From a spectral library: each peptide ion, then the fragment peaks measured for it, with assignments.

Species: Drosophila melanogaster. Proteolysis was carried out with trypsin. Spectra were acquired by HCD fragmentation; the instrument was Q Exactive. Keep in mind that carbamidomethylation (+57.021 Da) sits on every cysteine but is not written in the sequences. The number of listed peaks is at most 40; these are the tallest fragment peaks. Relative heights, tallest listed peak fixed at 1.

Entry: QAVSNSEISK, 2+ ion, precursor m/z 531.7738
101.072 / 0.185 a1
102.055 / 0.241 immonium E
112.051 / 0.246
120.081 / 0.153
129.066 / 0.410
129.102 / 1.000 y1-H2O
130.087 / 0.348 y1-NH3
136.076 / 0.389
147.112 / 0.747 y1
154.098 / 0.279
155.081 / 0.396
172.109 / 0.248 a2
173.055 / 0.897
175.119 / 0.294
182.093 / 0.393 b2-H2O
199.072 / 0.183
200.104 / 0.170 b2
201.124 / 0.226
202.083 / 0.267
204.135 / 0.302
212.103 / 0.224
216.099 / 0.161
216.135 / 0.159 y2-H2O
217.082 / 0.245
218.149 / 0.600
234.144 / 0.575 y2
244.092 / 0.460
258.123 / 0.165
275.171 / 0.332
303.177 / 0.351
303.775 / 0.177
347.228 / 0.183 y3
400.148 / 0.189
491.247 / 0.230
514.274 / 0.223
515.269 / 0.226
698.312 / 0.192 b7-H2O
707.317 / 0.374
764.375 / 0.258 y7
806.379 / 0.424
ID confidence: almost certain

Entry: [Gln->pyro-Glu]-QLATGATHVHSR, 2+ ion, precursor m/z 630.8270
110.071 / 0.746 immonium H
129.102 / 0.132
145.097 / 0.224 int(AT-CO)
147.113 / 0.328
155.082 / 0.179 int(AT-H2O)
159.077 / 0.163 int(TG)
173.093 / 0.208 int(AT)
175.119 / 0.662 y1
197.129 / 0.374 a2
212.104 / 0.152 int(ATG-H2O)
225.099 / 0.190 int(HS)
225.124 / 0.130 b2
227.067 / 0.152
228.913 / 0.166
230.113 / 0.128 int(ATG)
237.134 / 0.220 int(HV)
242.151 / 0.329
258.144 / 0.124
262.150 / 0.515 y2
296.161 / 0.179 b3
341.195 / 0.140
344.201 / 0.176
372.196 / 0.160
379.198 / 0.559 b4-H2O
382.186 / 0.282 b8++
390.242 / 0.221
397.206 / 0.151 b4
399.210 / 1.000 y3
436.219 / 0.557 b5-H2O
498.277 / 0.719 y4
613.384 / 0.157
635.339 / 0.636 y5
736.388 / 0.553 y6
745.367 / 0.140 b8-H2O
807.429 / 0.232 y7
847.431 / 0.142
864.441 / 0.769 y8
865.455 / 0.310
889.992 / 0.124
965.489 / 0.316 y9
ID confidence: almost certain

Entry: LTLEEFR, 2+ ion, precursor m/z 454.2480
100.076 / 0.354
110.072 / 0.302
112.076 / 0.202
120.081 / 0.841 immonium F
129.102 / 1.000
130.087 / 0.295
136.076 / 0.567
138.092 / 0.163
141.102 / 0.180
142.122 / 0.451
147.113 / 0.256
151.120 / 0.175
152.107 / 0.273
158.093 / 0.313 y1-NH3
158.499 / 0.186
159.113 / 0.185
173.081 / 0.277
175.119 / 0.850 y1
187.145 / 0.668 a2
197.128 / 0.452 b2-H2O
200.139 / 0.192
201.123 / 0.219
207.114 / 0.195
215.140 / 0.415 b2
262.154 / 0.208
303.761 / 0.792
305.161 / 0.232 y2-NH3
322.187 / 0.571 y2
363.179 / 0.196
443.271 / 0.164
451.231 / 0.286 y3
546.257 / 0.169
580.273 / 0.316 y4
693.357 / 0.602 y5
794.408 / 0.412 y6
ID confidence: almost certain

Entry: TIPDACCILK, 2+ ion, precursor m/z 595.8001
101.071 / 0.135
120.081 / 0.122
129.103 / 0.206 y1-H2O
130.087 / 0.087 y1-NH3
133.043 / 0.050 immonium C(cam)
136.075 / 0.289
141.102 / 0.065
142.123 / 0.066
143.118 / 0.074
147.113 / 0.185 y1
169.097 / 0.055
175.119 / 0.095
185.092 / 0.114
187.144 / 1.000 a2
195.075 / 0.050
213.087 / 0.163
215.139 / 0.085 b2
235.108 / 0.243
260.197 / 0.077 y2
263.102 / 0.108
274.118 / 0.062
301.095 / 0.055
303.773 / 0.121
321.069 / 0.055
331.040 / 0.055
434.152 / 0.063 int(CCI)
442.142 / 0.052
444.156 / 0.081 int(PDAC)
461.181 / 0.083
513.175 / 0.098
533.309 / 0.057 y4
576.183 / 0.051
604.187 / 0.117 int(PDACC)
693.339 / 0.079 y5
764.375 / 0.108 y6
865.416 / 0.072
879.417 / 0.212 y7
880.409 / 0.071
976.472 / 0.050 y8
977.474 / 0.067
ID confidence: almost certain

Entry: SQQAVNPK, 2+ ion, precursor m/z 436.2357
101.072 / 0.077 immonium Q
105.066 / 0.749
110.072 / 0.106
112.087 / 0.082
116.071 / 0.112
129.103 / 0.388 y1-H2O
130.087 / 0.159 y1-NH3
136.076 / 0.283
147.113 / 0.321 y1
158.094 / 0.203
164.036 / 0.119
175.120 / 1.000
181.061 / 0.205
182.093 / 0.079
200.104 / 0.139
214.120 / 0.105
216.098 / 0.313 b2
226.156 / 0.219 y2-H2O
228.469 / 0.097
235.145 / 0.457
240.099 / 0.074
244.166 / 0.824 y2
257.163 / 0.088
263.140 / 0.185
296.161 / 0.080
299.172 / 0.124 int(QAV)
303.754 / 0.088
311.136 / 0.092
321.158 / 0.274
341.184 / 0.170 y3-NH3
358.210 / 0.298 y3
402.215 / 0.165
420.228 / 0.113
457.276 / 0.085 y4
461.550 / 0.080
528.314 / 0.199 y5
639.352 / 0.097 y6-NH3
656.381 / 0.105 y6
657.366 / 0.082
814.405 / 0.074
ID confidence: almost certain